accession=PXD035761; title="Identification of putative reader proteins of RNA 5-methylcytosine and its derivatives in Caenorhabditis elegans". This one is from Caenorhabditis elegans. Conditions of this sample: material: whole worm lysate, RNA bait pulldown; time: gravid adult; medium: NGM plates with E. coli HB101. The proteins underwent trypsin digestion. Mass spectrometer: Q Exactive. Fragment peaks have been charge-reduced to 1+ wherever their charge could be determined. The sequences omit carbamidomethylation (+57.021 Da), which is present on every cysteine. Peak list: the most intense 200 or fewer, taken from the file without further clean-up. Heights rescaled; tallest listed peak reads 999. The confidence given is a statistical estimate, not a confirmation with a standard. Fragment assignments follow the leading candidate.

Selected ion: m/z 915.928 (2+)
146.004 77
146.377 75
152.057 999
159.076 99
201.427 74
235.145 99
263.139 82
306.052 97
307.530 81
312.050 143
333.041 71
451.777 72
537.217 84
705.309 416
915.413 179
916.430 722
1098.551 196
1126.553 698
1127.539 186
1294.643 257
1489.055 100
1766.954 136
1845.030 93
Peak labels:
b10: 1126.553
y8: 705.309
b12: 1294.643
a10: 1098.551
a2: 235.145
y2-H2O: 159.076
y6: 537.217
b2: 263.139
Sequence: YVLTGRYDSAPATDGSGT
Assignment confidence: 60%
Next best: anything else (40%)